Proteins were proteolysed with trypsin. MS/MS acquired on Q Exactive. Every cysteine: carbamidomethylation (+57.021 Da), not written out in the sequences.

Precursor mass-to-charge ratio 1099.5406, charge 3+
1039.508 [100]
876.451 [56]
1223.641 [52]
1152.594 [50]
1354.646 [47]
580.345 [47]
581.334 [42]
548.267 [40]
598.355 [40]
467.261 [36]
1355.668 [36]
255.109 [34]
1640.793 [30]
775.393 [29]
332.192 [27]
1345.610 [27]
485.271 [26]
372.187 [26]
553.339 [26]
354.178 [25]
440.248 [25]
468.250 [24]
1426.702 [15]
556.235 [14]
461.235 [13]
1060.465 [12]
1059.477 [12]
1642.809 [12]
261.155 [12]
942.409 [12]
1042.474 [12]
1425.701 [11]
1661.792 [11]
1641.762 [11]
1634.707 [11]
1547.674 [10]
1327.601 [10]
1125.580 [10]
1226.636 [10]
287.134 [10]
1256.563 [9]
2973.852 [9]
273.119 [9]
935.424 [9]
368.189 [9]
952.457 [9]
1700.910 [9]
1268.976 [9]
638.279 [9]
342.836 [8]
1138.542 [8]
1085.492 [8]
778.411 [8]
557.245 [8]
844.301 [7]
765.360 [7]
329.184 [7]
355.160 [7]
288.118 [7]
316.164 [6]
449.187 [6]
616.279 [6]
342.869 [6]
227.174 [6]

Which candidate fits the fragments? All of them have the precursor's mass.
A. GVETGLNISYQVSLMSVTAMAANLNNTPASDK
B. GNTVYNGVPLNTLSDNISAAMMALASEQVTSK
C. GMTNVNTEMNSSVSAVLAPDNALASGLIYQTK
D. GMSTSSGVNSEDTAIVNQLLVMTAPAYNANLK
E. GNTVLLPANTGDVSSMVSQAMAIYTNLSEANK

GNTVLLPANTGDVSSMVSQAMAIYTNLSEANK, listed as E. Match counts for b and y ions: 0 for A, 3 for B, 0 for C, 0 for D and 13 for E.

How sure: very strong
Fragment matches: 227.174: int LL; 255.109: b3-H2O+; 261.155: y2+; 273.119: b3+; 287.134: int ANT; 288.118: int SEA; 329.184: int TNL; 332.192: y3+; 354.178: b4-H2O+; 355.160: b4-NH3+; 372.187: b4+; 461.235: y4+; 467.261: b5-H2O+; 485.271: b5+; 548.267: y5+; 556.235: int PANTGD; 580.345: b6-H2O+; 581.334: b6-NH3+; 598.355: b6+; 775.393: y7+; 1039.508: y9+; 1152.594: y10+; 1425.701: y13+; 1426.702: y13+ isotope; 1640.793: y15+